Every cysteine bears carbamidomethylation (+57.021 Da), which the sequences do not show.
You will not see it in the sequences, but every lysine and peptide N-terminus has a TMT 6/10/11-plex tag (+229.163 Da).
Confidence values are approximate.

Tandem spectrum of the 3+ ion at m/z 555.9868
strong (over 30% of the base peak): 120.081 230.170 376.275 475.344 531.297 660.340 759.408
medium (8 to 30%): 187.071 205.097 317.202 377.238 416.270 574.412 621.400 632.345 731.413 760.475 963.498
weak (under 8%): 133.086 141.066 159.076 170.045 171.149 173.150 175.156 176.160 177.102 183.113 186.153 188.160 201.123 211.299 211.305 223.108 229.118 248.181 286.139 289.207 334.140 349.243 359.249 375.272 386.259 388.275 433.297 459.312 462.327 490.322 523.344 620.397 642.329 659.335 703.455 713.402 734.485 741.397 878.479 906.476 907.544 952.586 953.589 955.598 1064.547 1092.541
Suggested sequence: SVDEVFGEVVK, 0.99
Modified residues: only the fixed ones
Formula: C70[13C]8H126N14[15N]2O23
Calculated monoisotopic mass: 1664.9391 Da
Precursor mass error: -0.3 ppm
Source protein: UMP-CMP kinase (Cmpk1, Q9DBP5)
Taxon: Mus musculus
Neutral mass: 1664.939 Da
Residues the ladder does not order: none
Interpreted peaks: 376.275: y1+, 475.344: y2+, 574.412: y3+, 703.455: y4+, 760.475: y5+, 907.544: y6+, 317.202: b1+, 416.270: b2+, 531.297: b3+, 660.340: b4+, 759.408: b5+, 906.476: b6+, 963.498: b7+, 1092.541: b8+, 359.249: y1-NH3+, 642.329: b4-H2O+, 741.397: b5-H2O+, 289.207: a1+, 388.275: a2+, 632.345: a4+, 731.413: a5+, 878.479: a6+, 1064.547: a8+, 159.076: internal GE-CO, 177.102: internal FG-CO, 187.071: internal GE, 201.123: internal EV-CO, 205.097: internal FG, 229.118: internal EV, 286.139: internal GEV, 334.140: internal FGE, 120.081: imm F, 230.170: whole tag

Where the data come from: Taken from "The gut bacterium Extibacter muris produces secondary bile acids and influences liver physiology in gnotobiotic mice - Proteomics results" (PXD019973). The sample was obtained from Mus musculus. Sample details: material: liver. The sample was digested using trypsin. Instrument used: Q Exactive HF.